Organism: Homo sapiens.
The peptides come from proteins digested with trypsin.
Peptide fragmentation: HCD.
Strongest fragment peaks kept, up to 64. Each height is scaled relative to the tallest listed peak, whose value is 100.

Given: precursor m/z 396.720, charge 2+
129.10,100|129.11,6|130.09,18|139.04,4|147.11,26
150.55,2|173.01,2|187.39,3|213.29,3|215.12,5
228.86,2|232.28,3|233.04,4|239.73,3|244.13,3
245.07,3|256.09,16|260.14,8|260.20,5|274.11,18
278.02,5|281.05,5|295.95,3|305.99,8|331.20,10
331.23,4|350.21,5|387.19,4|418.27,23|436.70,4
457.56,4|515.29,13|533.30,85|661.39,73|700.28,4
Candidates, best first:
1) MKDSALK (secure, 99%)
Elemental formula: C33H61N9O11S
Theoretical neutral mass: 791.4211 Da
Intensity explained: 84%
Bond coverage: 6 of 6
Protein match: Interleukin-36 receptor antagonist protein (IL36RN, Q9UBH0)
Location: 11-17
Protein's organism: Homo sapiens
Neutral mass: 791.425 Da
Order not shown by the fragments: none
Annotation: y_1-H2O 129.10; y_1-NH3 130.09; y_1 147.11; internal KD 244.13; internal DSA-H2O 256.09; b_2 260.14; y_2 260.20; internal DSA 274.11; y_6(2+) 331.20; y_3 331.23; internal DSAL 387.19; y_4 418.27; y_5-H2O 515.29; y_5 533.30; y_6 661.39